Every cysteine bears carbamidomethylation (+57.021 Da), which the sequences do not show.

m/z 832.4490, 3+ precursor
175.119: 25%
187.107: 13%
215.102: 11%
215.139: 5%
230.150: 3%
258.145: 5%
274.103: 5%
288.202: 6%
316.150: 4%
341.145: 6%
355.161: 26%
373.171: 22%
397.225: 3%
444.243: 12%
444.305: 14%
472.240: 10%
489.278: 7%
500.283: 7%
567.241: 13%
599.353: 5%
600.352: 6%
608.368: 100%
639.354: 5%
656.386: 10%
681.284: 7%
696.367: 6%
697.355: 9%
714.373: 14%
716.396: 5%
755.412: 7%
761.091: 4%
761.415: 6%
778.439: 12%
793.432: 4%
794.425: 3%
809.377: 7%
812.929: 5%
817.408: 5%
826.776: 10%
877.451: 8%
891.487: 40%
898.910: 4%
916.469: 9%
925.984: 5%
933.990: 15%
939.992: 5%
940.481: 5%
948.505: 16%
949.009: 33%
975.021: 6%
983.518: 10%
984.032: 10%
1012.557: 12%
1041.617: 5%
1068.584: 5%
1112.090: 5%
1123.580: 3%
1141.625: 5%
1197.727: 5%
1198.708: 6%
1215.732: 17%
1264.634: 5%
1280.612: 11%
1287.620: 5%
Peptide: DVTGVKNPEGPADPLIVHPDIRR 99%
Modified residues: none
Molecular formula: C109H179N33O34
Error: -1.6 ppm
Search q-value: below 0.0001
Source protein: 3-methylmercaptopropionyl-CoA dehydrogenase (SPO2915, Q5LPD3)
Location: 324-346
Protein's organism: Ruegeria pomeroyi
Observed mass: 2494.325 Da
Stretches of unproven order: D1-V2, P8-E9, G10-D13, P14-V17, P19-D20, I21-R22
Marked peaks: 608.368 is y10^2 | 891.487 is y16^2 | 949.009 is y17^2 isotope | 355.161 is b4-18 | 175.119 is y1 | 373.171 is b4 | 1215.732 is y10 | 948.505 is y17^2 | 714.373 is b7 | 444.305 is y3 | 187.107 is a2 | 567.241 is internal PEGPAD | 444.243 is a5 | 1012.557 is y18^2 | 778.439 is y14^2 | 1280.612 is b13 | 215.102 is b2 | 826.776 is precursor-17^3 | 656.386 is y5 | 472.240 is b5 | 697.355 is b7-17 | 1198.708 is y10-17 | 696.367 is b7-18 | 341.145 is internal NPE | 639.354 is y5-17 | 258.145 is internal VTG | 939.992 is y17-17^2 | 940.481 is b9 | 1197.727 is y10-18 | 316.150 is b3 | 397.225 is y6^2

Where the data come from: Species in the dataset: Alteromonas macleodii and Ruegeria pomeroyi DSS-3. Sample details: strain: DSS-3; material: cells; medium: acetate. Digestion was done with trypsin. MS instrument: Orbitrap Fusion.